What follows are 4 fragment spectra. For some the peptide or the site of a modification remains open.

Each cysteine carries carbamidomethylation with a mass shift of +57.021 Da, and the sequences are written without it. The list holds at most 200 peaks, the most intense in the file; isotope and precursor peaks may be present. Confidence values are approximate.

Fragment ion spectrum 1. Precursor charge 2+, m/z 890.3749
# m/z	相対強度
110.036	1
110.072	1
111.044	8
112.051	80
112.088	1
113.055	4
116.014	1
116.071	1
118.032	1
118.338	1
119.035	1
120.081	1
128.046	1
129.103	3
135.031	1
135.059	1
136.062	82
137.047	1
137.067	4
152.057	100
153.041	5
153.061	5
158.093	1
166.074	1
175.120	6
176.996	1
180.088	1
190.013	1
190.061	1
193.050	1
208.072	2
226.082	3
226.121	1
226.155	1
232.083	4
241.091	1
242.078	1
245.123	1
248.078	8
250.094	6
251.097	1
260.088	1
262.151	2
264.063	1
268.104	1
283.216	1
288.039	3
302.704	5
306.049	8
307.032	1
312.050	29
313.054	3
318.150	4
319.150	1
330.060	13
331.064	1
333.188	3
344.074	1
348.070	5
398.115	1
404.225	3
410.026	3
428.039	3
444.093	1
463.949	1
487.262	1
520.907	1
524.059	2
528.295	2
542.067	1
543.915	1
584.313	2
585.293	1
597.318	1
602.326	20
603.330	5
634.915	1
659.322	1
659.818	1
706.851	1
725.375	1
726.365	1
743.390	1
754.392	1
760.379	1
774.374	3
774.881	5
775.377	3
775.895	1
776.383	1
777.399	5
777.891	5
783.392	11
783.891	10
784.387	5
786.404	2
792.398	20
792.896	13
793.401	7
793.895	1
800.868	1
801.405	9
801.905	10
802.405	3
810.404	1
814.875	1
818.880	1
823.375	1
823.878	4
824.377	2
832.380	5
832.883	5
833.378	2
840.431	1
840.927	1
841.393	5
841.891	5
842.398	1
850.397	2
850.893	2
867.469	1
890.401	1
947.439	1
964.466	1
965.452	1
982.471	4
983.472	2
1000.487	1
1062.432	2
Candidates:
#1 NGSLRS[+79.9663]QSST[+79.9663]PTAASR [0.30]
#2 NGSLRSQS[+79.9663]ST[+79.9663]PTAASR [0.15]
#3 NGSLRSQSS[+79.9663]T[+79.9663]PTAASR [0.15]
#4 NGSLRS[+79.9663]QSS[+79.9663]TPTAASR [0.05]
The peaks do not settle the modification site.
Annotation for the first candidate: y1 175.120 | y2 262.151 | y3 333.188 | y4 404.225 | y6 602.326 | y1-NH3 158.093 | y2-NH3 245.123 | y5-H2O 487.262 | y6-H2O 584.313 | b3-H2O 241.091 | b3-NH3 242.078 | b7-H3PO4 725.375 | prec-H3PO4++ 841.393 | imm(R-NH3) 112.088 | y6 M+1 603.330 | prec-H3PO4++ M+1 841.891 | prec-H3PO4++ M+2 842.398

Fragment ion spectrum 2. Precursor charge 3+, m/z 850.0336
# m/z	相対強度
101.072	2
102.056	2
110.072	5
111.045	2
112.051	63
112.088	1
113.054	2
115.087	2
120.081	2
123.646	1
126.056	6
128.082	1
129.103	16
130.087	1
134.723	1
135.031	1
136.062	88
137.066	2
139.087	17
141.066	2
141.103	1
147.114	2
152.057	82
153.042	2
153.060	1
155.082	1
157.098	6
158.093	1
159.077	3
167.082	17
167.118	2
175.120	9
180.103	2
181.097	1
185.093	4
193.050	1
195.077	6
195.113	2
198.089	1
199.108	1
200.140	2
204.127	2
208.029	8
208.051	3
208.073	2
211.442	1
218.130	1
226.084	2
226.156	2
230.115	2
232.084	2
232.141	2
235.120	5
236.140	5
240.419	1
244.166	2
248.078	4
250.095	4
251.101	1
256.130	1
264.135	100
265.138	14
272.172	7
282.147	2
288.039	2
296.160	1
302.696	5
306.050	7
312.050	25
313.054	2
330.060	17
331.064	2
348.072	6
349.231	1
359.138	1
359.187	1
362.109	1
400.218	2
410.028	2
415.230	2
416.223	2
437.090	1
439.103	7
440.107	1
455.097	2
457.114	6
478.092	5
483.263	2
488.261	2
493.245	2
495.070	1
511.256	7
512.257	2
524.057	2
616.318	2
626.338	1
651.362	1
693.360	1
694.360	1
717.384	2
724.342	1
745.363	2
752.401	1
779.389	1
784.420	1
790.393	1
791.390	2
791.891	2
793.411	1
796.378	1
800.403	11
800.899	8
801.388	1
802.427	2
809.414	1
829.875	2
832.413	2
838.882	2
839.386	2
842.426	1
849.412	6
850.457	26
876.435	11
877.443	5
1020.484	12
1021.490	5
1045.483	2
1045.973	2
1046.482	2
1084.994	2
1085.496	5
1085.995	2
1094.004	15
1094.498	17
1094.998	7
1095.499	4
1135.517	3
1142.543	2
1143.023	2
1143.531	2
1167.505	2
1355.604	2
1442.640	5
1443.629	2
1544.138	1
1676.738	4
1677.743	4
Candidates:
#1 S[+79.9663]PPPPTSQPHSGYDGSPYQQQGR [0.95]
Annotation: y1 175.120 | y2 232.141 | y4 488.261 | y5 616.318 | y6 779.389 | y7 876.435 | y9 1020.484 | y10 1135.517 | y12 1355.604 | y13 1442.640 | y15 1676.738 | y15++ 838.882 | y19++ 1045.483 | y20++ 1094.004 | y21++ 1142.543 | b3 362.109 | y1-NH3 158.093 | y15-H2O++ 829.875 | y20-H2O++ 1084.994 | y20-NH3++ 1085.496 | b2-H3PO4 167.082 | b3-H3PO4 264.135 | int. PPT 296.160 | int. PPTSQ 511.256 | imm(Q) 101.072 | imm(H) 110.072 | imm(R-NH3) 112.088 | b3-H3PO4 M+1 265.138 | int. PPTSQ M+1 512.257 | y15++ M+1 839.386 | y7 M+1 877.443 | y9 M+1 1021.490 | y20-NH3++ M+1 1085.995 | y20++ M+1 1094.498 | y20++ M+2 1094.998 | y20++ M+3 1095.499 | y15 M+1 1677.743

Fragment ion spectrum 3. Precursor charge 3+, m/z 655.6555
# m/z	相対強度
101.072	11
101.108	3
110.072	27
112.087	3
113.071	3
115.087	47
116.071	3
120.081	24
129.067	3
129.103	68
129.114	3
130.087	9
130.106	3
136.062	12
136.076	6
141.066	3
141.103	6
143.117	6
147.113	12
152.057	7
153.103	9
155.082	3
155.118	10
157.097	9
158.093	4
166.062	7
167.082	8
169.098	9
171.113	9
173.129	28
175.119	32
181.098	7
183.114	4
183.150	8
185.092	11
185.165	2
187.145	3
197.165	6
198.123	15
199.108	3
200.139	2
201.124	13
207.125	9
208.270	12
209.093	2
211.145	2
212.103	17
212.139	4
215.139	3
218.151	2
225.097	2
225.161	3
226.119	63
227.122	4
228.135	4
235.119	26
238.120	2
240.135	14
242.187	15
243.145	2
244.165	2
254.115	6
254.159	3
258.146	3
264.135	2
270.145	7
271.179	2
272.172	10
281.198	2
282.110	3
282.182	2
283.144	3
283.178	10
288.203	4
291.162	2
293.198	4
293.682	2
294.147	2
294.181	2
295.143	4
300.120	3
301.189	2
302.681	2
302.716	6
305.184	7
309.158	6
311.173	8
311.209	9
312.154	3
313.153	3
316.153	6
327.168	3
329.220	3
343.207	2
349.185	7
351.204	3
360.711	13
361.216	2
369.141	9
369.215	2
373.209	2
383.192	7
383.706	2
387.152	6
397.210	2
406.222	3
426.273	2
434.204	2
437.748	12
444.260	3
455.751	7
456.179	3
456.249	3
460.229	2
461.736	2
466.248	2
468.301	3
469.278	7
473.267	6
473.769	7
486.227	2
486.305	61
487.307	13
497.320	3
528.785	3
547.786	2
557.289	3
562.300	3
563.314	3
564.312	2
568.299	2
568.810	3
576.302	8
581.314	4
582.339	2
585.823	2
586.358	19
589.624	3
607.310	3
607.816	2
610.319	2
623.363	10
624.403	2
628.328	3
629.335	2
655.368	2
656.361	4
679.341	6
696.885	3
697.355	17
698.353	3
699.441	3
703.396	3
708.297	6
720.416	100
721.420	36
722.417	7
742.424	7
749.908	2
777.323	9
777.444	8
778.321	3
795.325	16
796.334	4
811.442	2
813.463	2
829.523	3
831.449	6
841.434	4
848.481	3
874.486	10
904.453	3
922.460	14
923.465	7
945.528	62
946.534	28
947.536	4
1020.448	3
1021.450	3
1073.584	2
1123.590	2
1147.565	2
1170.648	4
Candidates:
#1 KIS[+79.9663]PSDSPQPQPHPTLR [0.65]
#2 KISPS[+79.9663]DSPQPQPHPTLR [0.30]
The peaks do not settle the modification site.
Annotation for the first candidate: y1 175.119 | y2 288.203 | y4 486.305 | y5 623.363 | y6 720.416 | y6++ 360.711 | y7 848.481 | y8 945.528 | y8++ 473.267 | y9 1073.584 | y10 1170.648 | y10++ 585.823 | b2 242.187 | b6 708.297 | b7 795.325 | b9 1020.448 | y1-NH3 158.093 | y2-NH3 271.179 | y4-NH3 469.278 | y6-NH3 703.396 | y7-NH3 831.449 | y9-NH3++ 528.785 | b2-NH3 225.161 | b3-H3PO4 311.209 | b6-H3PO4 610.319 | b7-H3PO4 697.355 | b7-H2O 777.323 | b9-H3PO4 922.460 | b9-H3PO4++ 461.736 | b11-H3PO4 1147.565 | a1 101.108 | int. PSD-H2O 282.110 | int. SPQ-H2O 295.143 | int. PSD 300.120 | int. SPQ 313.153 | int. PSDS 387.152 | int. PQPH 460.229 | imm(Q) 101.072 | imm(H) 110.072 | imm(R-NH3) 112.087 | imm(R) 129.114 | y6++ M+1 361.216 | y8++ M+1 473.769 | y4 M+1 487.307 | b7-H3PO4 M+1 698.353 | y6 M+1 721.420 | y6 M+2 722.417 | b7-H2O M+1 778.321 | b7 M+1 796.334 | b9-H3PO4 M+1 923.465 | y8 M+1 946.534 | y8 M+2 947.536 | b9 M+1 1021.450

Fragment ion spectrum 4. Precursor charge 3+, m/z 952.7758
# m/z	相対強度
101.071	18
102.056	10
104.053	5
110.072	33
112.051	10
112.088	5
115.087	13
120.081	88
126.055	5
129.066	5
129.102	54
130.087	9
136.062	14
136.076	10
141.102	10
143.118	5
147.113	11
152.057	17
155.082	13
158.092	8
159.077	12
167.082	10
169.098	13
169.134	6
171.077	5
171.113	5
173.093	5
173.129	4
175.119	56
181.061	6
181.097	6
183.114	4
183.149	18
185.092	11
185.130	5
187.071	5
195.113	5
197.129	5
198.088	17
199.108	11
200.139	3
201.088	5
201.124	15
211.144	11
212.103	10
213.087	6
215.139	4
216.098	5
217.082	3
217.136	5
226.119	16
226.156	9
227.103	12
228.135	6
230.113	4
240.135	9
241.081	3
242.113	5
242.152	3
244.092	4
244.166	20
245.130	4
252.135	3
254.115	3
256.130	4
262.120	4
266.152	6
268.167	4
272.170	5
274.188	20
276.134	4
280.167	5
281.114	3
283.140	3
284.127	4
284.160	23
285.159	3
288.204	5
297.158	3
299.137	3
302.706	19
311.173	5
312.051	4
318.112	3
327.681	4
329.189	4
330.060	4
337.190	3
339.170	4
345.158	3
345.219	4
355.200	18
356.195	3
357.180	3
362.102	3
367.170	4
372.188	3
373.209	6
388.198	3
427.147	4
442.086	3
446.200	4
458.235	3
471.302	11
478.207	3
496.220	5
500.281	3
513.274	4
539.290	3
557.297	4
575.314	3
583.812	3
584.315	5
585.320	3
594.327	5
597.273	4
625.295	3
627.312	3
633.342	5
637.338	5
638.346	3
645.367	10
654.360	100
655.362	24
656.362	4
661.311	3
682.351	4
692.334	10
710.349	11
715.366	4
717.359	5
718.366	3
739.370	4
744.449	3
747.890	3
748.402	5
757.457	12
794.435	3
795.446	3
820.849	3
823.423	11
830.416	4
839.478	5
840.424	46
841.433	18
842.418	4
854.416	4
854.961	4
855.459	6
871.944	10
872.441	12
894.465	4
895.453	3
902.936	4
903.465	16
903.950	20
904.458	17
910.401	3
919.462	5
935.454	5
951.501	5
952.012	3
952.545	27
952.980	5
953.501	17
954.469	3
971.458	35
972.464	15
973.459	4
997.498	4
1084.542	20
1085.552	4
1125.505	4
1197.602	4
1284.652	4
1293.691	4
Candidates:
#1 ISTAPSSIT[+79.9663]EDNFQSLLMGEPGPEVR via the M+1 peak [0.90]
Annotation: y1 175.119 | y2 274.188 | y4 500.281 | y6 654.360 | y6++ 327.681 | y8 840.424 | y9 971.458 | y10 1084.542 | y12 1284.652 | b2 201.124 | b4 373.209 | b6 557.297 | y1-NH3 158.092 | y6-NH3 637.338 | b2-H2O 183.114 | b3-H2O 284.160 | b4-H2O 355.200 | b6-H2O 539.290 | a2 173.129 | int. PGP 252.135 | int. APS 256.130 | int. GEP 284.127 | int. MGE 318.112 | int. STAP 357.180 | imm(Q) 101.071 | imm(E) 102.056 | imm(M) 104.053 | imm(R-NH3) 112.088 | imm(F) 120.081 | y6-NH3 M+1 638.346 | y6 M+1 655.362 | y6 M+2 656.362 | y8 M+1 841.433 | y9 M+1 972.464 | y9 M+2 973.459 | y10 M+1 1085.552

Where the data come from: Source organism: Neurospora crassa. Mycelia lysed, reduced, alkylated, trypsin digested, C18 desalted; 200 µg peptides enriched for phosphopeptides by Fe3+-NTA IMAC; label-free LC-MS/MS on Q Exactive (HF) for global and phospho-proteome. The enzyme used for digestion was trypsin.